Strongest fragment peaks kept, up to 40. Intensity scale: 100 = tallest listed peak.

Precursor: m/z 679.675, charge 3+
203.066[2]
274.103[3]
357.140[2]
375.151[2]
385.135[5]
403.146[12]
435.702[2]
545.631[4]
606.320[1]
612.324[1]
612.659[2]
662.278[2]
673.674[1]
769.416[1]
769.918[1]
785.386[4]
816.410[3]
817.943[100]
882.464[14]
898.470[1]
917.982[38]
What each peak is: 817.943 is y15++; 917.982 is y17++; 882.464 is y16++; 403.146 is b4; 385.135 is b4-H2O; 274.103 is b3; 612.659 is y17+++ 13C; 375.151 is a4; 203.066 is b2; 769.918 is y14++ 13C; 769.416 is y14++; 612.324 is y17+++; 673.674 is precursor-H2O+++
Ranking: {"DSAEPLPPLSPQAWAWSGK": 0.60, "something unlisted": 0.40}

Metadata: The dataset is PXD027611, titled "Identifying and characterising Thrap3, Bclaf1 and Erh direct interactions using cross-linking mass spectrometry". The sample was taken from Mus musculus. Sample details: strain: mouse embryonic stem cells; material: nuclear extract; treatment: DSSO cross-linking; extract: anti-ARID1A immunoprecipitation, high-pH reversed-phase fractionated. Enzyme used for proteolysis: trypsin. The spectra come from Orbitrap Fusion Lumos, and fragmentation was by CID.